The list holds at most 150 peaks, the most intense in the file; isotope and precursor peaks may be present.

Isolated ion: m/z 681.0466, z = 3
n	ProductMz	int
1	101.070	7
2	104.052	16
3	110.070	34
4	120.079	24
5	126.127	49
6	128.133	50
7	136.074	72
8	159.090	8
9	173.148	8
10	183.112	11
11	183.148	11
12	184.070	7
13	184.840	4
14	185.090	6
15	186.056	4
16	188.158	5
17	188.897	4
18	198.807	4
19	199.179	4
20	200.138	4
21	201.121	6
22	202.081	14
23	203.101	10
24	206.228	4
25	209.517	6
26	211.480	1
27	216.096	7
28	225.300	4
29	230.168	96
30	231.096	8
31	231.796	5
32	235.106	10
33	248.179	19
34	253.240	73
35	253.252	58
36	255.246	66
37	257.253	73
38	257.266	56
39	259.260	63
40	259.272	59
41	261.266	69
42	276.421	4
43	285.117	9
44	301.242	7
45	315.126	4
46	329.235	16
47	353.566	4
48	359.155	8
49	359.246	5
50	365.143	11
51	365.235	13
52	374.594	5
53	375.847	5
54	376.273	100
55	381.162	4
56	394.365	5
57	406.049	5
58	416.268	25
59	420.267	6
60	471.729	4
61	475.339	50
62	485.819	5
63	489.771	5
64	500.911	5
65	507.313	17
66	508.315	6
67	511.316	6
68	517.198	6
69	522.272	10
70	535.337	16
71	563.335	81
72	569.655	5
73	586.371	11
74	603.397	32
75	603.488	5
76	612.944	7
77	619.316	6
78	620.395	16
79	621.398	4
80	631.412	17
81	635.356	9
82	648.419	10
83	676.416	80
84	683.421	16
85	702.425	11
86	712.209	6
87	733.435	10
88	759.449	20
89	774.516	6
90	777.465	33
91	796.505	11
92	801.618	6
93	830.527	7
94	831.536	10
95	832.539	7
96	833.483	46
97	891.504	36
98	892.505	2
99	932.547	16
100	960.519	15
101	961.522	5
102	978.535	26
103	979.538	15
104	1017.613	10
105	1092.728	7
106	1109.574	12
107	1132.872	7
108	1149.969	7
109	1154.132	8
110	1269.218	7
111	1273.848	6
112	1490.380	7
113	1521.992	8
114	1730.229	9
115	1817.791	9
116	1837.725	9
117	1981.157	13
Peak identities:
* 101.070 = Imm-Q
* 104.052 = Imm-M
* 120.079 = Imm-F
* 126.127 = tag reporter
* 128.133 = tag reporter
* 230.168 = intact tag
* 301.242 = a1
* 329.235 = b1
* 359.155 = TEQ internal
* 359.246 = y1-NH3
* 376.273 = y1
* 416.268 = b2
* 475.339 = y2
* 535.337 = a3
* 563.335 = b3
* 586.371 = y3-NH3
* 603.397 = y3
* 648.419 = a4
* 676.416 = b4
* 759.449 = b5-H2O
* 777.465 = b5
* 833.483 = y5
* 891.504 = b6
* 892.505 = b6 iso1
* 932.547 = y6
* 960.519 = b7-H2O
* 961.522 = b7-H2O iso1
* 978.535 = b7
* 979.538 = b7 iso1
* 1109.574 = b8
Sequences that fit:
- [TMT6plex]-VSFLTNSMVTEQVK[TMT6plex] - 99%
Chemical formula: C85[13C]8H155N19[15N]2O27S
Calculated mass: 2040.1331 Da
Precursor mass error: -7.4 ppm
Share of listed intensity explained: 43%
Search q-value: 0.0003
Taxon: Mytilus galloprovincialis

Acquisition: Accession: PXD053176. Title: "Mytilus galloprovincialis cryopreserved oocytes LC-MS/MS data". The sample was sourced from Mytilus galloprovincialis. Experimental condition: material: oocytes; multiplexed conditions: seawater control, DMSO 1.5 M, ethylene glycol 1.5 M, each cryoprotectant with flash freezing or monitored slow freezing; fraction: 7. Digested with trypsin. Acquired on LTQ Orbitrap Elite.